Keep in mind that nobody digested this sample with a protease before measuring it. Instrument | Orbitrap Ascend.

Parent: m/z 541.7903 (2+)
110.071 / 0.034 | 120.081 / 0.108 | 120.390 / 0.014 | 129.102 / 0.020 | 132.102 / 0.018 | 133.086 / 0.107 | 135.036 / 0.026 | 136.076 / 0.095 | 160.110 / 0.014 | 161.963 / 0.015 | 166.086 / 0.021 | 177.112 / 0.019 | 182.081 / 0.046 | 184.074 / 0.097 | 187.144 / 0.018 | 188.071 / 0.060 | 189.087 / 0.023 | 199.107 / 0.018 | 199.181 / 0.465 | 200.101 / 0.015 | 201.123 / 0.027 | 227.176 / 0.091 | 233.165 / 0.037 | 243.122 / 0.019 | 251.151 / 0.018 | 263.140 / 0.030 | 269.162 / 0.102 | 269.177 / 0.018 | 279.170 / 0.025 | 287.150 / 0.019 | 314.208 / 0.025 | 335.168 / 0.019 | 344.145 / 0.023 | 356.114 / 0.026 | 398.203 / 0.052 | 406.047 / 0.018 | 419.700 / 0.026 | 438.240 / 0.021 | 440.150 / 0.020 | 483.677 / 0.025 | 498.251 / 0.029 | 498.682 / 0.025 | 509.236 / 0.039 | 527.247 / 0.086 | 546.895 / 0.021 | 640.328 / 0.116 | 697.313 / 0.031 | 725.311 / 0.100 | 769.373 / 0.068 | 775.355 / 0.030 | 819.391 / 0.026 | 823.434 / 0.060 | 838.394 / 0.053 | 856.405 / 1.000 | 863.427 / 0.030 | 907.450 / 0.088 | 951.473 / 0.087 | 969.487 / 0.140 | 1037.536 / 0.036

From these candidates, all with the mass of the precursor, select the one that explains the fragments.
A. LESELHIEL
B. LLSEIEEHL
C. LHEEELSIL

B (LLSEIEEHL).

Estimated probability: 99%
Identified fragments: {"immonium H": 110.071, "y1": 132.102, "a2": 199.181, "internal LS": 201.123, "b2": 227.176, "y2-H2O": 251.151, "y2": 269.162, "b3": 314.208, "y3": 398.203, "y7-H2O^2+": 419.700, "y4-H2O": 509.236, "y4": 527.247, "y5": 640.328, "y6": 769.373, "y7-H2O": 838.394, "y7": 856.405, "b8": 951.473, "y8": 969.487}